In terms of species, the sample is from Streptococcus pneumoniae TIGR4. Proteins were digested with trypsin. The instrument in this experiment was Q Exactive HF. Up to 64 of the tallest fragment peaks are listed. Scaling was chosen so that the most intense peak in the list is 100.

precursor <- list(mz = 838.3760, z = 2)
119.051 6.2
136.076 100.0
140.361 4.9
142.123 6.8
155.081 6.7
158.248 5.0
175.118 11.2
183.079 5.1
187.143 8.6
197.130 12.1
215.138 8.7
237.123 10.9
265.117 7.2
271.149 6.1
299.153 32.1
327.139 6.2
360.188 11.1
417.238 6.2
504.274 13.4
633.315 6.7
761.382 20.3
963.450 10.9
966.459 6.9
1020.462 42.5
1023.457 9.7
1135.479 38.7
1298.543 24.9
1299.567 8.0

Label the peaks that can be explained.
mz,ion
136.076,imm Y
175.118,y(1)
187.143,a(2)
197.130,b(2)-H2O
215.138,b(2)
237.123,int(TY-CO)
265.117,int(TY)
360.188,b(3)-H2O
417.238,y(3)
504.274,y(4)
633.315,y(5)
761.382,y(6)
1020.462,y(9)
1135.479,y(10)
1298.543,y(11)

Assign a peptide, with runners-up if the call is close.
LTYYDGSDQESLER
Est. probability: 99%

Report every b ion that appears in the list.
b2.

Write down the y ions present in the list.
y1, y3, y4, y5, y6, y9, y10 and y11.

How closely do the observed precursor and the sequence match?
Since the calculated m/z is 838.3759, the error works out to +0.1 ppm.

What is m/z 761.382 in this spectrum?
m/z 761.382 is due to y(6), that is, the last 6 residues (QESLER), charge 1+.